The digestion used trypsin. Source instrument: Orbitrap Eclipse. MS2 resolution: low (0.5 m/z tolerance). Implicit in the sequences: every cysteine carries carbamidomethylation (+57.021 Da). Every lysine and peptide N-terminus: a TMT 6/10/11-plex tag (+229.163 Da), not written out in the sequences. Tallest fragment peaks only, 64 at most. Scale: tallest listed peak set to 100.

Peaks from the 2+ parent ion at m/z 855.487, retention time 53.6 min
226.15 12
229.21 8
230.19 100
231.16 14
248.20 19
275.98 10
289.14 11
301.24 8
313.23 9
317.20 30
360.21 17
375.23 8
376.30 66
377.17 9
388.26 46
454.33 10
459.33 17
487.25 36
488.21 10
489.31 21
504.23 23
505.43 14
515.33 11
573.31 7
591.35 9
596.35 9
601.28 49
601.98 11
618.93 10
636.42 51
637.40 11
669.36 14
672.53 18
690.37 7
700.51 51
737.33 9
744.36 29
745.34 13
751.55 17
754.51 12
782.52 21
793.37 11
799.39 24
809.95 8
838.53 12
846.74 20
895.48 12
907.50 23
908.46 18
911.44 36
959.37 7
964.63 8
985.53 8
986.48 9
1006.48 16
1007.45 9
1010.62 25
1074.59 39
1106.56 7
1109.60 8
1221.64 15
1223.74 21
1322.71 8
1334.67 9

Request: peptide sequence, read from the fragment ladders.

The 2+ precursor ion, m/z 855.487, has neutral mass 1708.959 Da.

Here is the y series, read from the C-terminus and starting from water plus a proton (19.018):
y1 376.30: +357.28 = K(+229.16)
y2 489.31: +113.01 = L/I
y3 636.42: +147.11 = F
y4 751.55: +115.13 = D
y5 911.44: +159.89 = C(+57.02)
y6 1010.62: +99.18 = V
y7 1109.60: +98.98 = V
y8 1223.74: +114.14 = N
y9 1322.71: +98.97 = V
MH+ - last y ion: 387.26 = a mass that would fit A + S, or G + T, after taking off the terminal +229.16

For the b series, read from the N-terminus and start from a proton (1.007):
b1 317.20: +316.19 = S with the terminal +229.16
b2 388.26: +71.06 = A
b3 487.25: +98.99 = V
b4 601.28: +114.03 = N
b5 700.51: +99.23 = V
b6 799.39: +98.88 = V
b7 959.37: +159.98 = C(+57.02)
b8 1074.59: +115.22 = D
b9 1221.64: +147.05 = F
b10 1334.67: +113.03 = L/I
Whole peptide (MH+, less water) minus the last b ion: 357.29 = K(+229.16)

For the matched peptide, SAVNVVCDFLK, the calculated mass is 1708.959 Da. The masses do not tell L from I, so that choice is not read from the ladders.

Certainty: 99%
Labelled peaks:
289.14: a1
317.20: b1
360.21: a2
376.30: y1
377.17: y1 iso1
388.26: b2
459.33: a3
487.25: b3
488.21: b3 iso1
489.31: y2
573.31: a4
601.28: b4
636.42: y3
637.40: y3 iso1
700.51: b5
751.55: y4
782.52: b6-NH3
799.39: b6
846.74: parent-H2O++
911.44: y5
959.37: b7
1010.62: y6
1074.59: b8
1109.60: y7
1221.64: b9
1223.74: y8
1322.71: y9
1334.67: b10